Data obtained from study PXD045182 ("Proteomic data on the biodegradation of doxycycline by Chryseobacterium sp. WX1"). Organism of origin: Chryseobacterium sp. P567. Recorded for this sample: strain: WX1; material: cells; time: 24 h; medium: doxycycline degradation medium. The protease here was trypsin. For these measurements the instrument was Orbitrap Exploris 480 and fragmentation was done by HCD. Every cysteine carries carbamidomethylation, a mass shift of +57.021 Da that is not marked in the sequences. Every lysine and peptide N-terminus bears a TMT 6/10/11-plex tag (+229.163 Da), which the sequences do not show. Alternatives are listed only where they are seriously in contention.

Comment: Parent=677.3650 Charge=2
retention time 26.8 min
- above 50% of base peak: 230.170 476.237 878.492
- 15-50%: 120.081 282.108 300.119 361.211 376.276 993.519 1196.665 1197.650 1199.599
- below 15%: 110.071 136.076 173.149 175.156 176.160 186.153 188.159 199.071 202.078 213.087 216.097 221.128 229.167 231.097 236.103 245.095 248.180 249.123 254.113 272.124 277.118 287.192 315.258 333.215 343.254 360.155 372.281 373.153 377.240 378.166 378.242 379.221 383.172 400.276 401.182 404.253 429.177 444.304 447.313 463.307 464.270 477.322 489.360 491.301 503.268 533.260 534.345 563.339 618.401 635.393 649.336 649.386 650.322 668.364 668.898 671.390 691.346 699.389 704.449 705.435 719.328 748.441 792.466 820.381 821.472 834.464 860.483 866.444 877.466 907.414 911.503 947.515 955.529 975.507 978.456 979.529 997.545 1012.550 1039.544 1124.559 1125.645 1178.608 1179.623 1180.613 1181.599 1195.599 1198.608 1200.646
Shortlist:
1) MN[Deamidated]GWTSAK (0.99)
PTMs: deamidation on N2 | Elemental formula: C54[13C]8H98N12[15N]2O17S | Calculated monoisotopic mass: 1352.7164 Da | Mass error: -0.7 ppm | Intensity explained: 45% | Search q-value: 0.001 | Order not fixed by the main ion series: none
Fragment annotation: whole tag 230.170; a1 333.215; b1 361.211; y1 376.276; y2 447.313; b2 476.237; b3 533.260; y3 534.345; y4 635.393; prec-H2O 2+ 668.364; b5 820.381; y5 821.472; y6-H2O 860.483; y6 878.492; b6 907.414; y7-H2O 975.507; b7 978.456; y7 993.519